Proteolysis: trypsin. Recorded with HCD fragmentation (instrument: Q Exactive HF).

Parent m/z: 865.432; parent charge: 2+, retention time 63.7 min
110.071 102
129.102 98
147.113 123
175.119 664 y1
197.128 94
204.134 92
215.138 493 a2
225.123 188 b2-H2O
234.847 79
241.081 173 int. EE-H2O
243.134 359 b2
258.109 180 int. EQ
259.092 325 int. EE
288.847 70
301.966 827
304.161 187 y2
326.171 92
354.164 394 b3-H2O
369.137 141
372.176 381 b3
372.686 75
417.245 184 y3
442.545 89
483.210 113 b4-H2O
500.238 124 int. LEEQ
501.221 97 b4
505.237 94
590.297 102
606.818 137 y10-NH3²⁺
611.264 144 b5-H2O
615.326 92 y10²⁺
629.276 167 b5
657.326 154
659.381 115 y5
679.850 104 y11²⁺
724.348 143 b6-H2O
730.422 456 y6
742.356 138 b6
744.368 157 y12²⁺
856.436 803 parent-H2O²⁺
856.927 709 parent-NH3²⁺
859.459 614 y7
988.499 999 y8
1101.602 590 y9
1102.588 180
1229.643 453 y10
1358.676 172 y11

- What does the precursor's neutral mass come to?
  The m/z less the proton mass (1.00728), all multiplied by 2, is 1728.849 Da.

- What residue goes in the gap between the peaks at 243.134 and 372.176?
  The gap amounts to 129.042; the matching residue is glutamate (E) at residue mass 129.043.

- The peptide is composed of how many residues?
  The peptide has 14 residues.

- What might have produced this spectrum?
  - ELEEQLEEANKLER - 99%

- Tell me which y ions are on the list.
  y1, y2, y3, y5, y6, y7, y8, y9, y10, y11 and y12.

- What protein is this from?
  WEB family protein At5g16730, chloroplastic (At5g16730, Q9LFE4), residues 328 to 341 (not unique: other genes encoding it, 2).

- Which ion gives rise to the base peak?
  m/z 988.499, ion y8, the last 8 residues (EEANKLER), charge 1+.

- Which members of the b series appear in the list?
  b2, b3, b4, b5 and b6.